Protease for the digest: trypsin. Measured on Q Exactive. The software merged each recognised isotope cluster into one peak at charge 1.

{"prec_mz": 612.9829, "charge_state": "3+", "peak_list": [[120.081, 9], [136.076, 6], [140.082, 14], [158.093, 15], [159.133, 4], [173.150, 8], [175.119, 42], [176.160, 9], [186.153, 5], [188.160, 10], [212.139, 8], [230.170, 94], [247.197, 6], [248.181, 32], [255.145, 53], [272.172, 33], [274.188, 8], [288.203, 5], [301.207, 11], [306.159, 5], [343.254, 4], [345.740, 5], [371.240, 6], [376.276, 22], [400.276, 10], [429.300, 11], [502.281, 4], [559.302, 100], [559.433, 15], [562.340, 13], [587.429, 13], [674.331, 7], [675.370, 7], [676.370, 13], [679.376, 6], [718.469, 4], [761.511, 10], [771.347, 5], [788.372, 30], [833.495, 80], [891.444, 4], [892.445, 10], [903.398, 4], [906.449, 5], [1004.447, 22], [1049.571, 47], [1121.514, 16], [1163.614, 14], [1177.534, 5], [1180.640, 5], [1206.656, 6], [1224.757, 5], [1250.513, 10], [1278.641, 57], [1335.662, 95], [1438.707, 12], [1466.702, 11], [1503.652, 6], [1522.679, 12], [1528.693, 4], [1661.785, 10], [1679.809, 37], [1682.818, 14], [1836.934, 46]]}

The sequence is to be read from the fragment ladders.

The uncharged mass of the precursor at m/z 612.9829 (3+) is 1835.927 Da.

Start at 19.018 (water plus a proton) and follow the y series from the C-terminus:
y1 175.119: +156.101 = R
y2 272.172: +97.053 = P
y3 371.240: +99.068 = V
y4 502.281: +131.041 = M
y5 559.302: +57.021 = G
y6 674.331: +115.029 = D
y7 788.372: +114.041 = N
y8 903.398: +115.026 = D
y9 1004.447: +101.049 = T
y11 1250.513: +246.066 = a gap that fits D + M (order open)
From the last y ion to the intact peptide (MH+): 586.42 = K(+229.16) with the terminal +229.16

b series read N-terminus first; origin at a proton (1.007):
b1 587.429: +586.422 = K(+229.16) with the terminal +229.16
b2 718.469: +131.040 = M
b3 833.495: +115.026 = D
b5 1049.571: +216.076 = a gap that fits D + T, or E + S (order open)
b6 1163.614: +114.043 = N
b7 1278.641: +115.027 = D
b8 1335.662: +57.021 = G
b9 1466.702: +131.040 = M
Step from the last b ion to MH+ less water: 352.22 = residues left unassigned

Peptide matched to the spectrum: [TMT6plex]-K[TMT6plex]MDTDNDGMVPR, computed mass 1835.928 Da.

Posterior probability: 99%
Marked peaks: {"y1": 175.12, "y2": 272.17, "y3": 371.24, "y4": 502.28, "y5": 559.30, "y6": 674.33, "y7": 788.37, "y8": 903.40, "y9": 1004.45, "y11": 1250.51, "b1": 587.43, "b2": 718.47, "b3": 833.50, "b5": 1049.57, "b6": 1163.61, "b7": 1278.64, "b8": 1335.66, "b9": 1466.70, "y1-17": 158.09, "y2-17": 255.15, "y7-17": 771.35, "a1": 559.43, "a9": 1438.71, "p": 1836.93, "intact tag": 230.17}